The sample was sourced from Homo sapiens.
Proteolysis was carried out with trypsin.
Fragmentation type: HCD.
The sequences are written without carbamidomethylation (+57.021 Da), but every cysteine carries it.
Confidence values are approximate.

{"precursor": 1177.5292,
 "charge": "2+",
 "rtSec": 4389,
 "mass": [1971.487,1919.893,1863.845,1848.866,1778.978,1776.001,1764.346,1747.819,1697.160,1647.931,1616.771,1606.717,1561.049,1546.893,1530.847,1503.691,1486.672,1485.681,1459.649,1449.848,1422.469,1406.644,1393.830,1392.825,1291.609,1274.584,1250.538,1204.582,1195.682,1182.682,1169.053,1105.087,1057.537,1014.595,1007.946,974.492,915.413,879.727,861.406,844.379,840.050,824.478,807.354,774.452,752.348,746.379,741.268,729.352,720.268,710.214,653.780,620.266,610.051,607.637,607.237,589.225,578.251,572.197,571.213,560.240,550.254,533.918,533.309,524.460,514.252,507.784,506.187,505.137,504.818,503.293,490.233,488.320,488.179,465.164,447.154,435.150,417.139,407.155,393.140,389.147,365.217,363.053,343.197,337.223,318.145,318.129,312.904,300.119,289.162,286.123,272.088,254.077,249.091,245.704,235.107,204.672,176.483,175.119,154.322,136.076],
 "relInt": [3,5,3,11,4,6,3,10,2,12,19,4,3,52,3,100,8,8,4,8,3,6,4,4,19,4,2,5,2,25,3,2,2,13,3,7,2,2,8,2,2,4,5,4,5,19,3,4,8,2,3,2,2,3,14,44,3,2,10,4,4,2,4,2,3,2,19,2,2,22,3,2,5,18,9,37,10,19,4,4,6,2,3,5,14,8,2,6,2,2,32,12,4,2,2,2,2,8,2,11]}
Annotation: 175.12: y1, 289.16: y2, 503.29: y4, 746.38: y6, 861.41: y7, 974.49: y8, 1204.58: y10, 1291.61: y11, 1406.64: y12, 1503.69: y13, 752.35: y13++, 1616.77: y14, 1747.82: y15, 1848.87: y16, 1919.89: y17, 272.09: b2, 435.15: b3, 506.19: b4, 607.24: b5, 729.35: y6-NH3, 844.38: y7-NH3, 1274.58: y11-NH3, 1485.68: y13-H2O, 1486.67: y13-NH3, 254.08: b2-H2O, 417.14: b3-H2O, 488.18: b4-H2O, 589.23: b5-H2O, 720.27: b6-H2O, 407.16: a3, 235.11: internal YA, 300.12: internal PDS, 318.13: internal STE, 136.08: immonium Y
Match: [Acetyl]-NDYATMLPDSTEIDQDTINR
Reliability: confident, 99%
Share of listed intensity explained: 60%
Precursor neutral mass: 2353.044 Da
Order taken from the database: N1-D2, T11-E12, Q15-D16, T17-I18